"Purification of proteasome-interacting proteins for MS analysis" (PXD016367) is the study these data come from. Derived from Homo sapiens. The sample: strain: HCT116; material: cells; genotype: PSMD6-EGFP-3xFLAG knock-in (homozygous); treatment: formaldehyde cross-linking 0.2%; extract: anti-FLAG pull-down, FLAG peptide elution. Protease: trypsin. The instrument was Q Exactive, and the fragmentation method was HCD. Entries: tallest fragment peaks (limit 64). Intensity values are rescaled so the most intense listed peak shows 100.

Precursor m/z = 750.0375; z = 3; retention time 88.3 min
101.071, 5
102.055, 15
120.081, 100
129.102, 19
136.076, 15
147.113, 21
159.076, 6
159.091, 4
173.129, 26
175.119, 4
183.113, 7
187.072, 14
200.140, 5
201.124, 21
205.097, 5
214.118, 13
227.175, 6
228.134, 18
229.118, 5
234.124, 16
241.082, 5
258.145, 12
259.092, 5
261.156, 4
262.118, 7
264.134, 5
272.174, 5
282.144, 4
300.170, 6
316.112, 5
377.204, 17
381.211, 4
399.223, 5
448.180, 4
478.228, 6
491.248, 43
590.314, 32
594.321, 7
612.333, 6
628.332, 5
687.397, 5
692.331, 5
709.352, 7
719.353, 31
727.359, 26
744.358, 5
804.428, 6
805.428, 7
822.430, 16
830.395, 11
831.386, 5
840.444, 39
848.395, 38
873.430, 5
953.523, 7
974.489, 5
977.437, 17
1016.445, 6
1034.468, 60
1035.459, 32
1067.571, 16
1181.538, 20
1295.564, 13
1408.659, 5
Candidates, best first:
* [Acetyl]-EKVNVDIINFGEEEVNTEK 75%
Observed mass: 2247.091 Da
Fragment assignments: 102.06: imm(E); 120.08: imm(F); 129.10: y1-H2O; 147.11: y1; 159.08: int. GE-CO; 187.07: int. GE; 200.14: int. IN-CO; 201.12: int. DI-CO; 205.10: int. FG; 214.12: int. VN; 227.18: int. II; 228.13: int. IN; 229.12: int. DI; 234.12: int. NF-CO; 241.08: int. EE-H2O; 258.15: y2-H2O; 259.09: int. EE; 262.12: int. NF; 282.14: b2-H2O; 316.11: int. GEE; 377.20: y3; 381.21: b3-H2O; 399.22: b3; 448.18: int. NFGE; 491.25: y4; 590.31: y5; 594.32: b5-H2O; 612.33: b5; 692.33: b12-NH3(2+); 709.35: b6-H2O; 719.35: y6; 727.36: b6; 744.36: precursor-NH3(3+); 822.43: b7-H2O; 830.40: y7-H2O; 831.39: y7-NH3; 840.44: b7; 848.40: y7; 953.52: b8; 977.44: y8; 1016.45: y9-H2O; 1034.47: y9; 1067.57: b9; 1181.54: y10; 1295.56: y11; 1408.66: y12